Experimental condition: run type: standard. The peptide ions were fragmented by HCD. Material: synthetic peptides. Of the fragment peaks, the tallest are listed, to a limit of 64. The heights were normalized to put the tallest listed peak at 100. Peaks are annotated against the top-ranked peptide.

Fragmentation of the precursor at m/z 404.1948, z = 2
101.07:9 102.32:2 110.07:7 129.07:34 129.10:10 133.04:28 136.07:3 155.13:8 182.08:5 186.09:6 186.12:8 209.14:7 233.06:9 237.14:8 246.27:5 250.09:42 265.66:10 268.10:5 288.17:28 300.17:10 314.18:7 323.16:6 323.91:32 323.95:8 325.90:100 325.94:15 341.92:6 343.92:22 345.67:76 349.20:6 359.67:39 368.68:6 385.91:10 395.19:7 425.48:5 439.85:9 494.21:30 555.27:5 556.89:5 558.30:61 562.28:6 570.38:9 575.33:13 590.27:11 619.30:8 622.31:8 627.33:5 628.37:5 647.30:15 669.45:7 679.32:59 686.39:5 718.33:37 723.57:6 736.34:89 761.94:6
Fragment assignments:
250.09	y(2)
494.21	y(4)
622.31	y(5)
679.32	y(6)
736.34	y(7)
368.68	y(7) 2+
129.07	b(2)
186.09	b(3)
314.18	b(4)
558.30	b(6)
718.33	b(7)
359.67	b(7) 2+
101.07	a(2)
395.19	p-H2O 2+
186.12	int(GK)
133.04	imm(C(cam))
Candidate sequences:
1. AGGKPFC[Carbamidomethyl]A (prob. 0.99)
Modified residues: carbamidomethylation on C7 | Elemental formula: C35H54N10O10S | Calculated mass: 806.3745 Da | Mass error: +0.7 ppm | Backbone bonds with an ion: 6 of 7 | Order taken from the database: P5-F6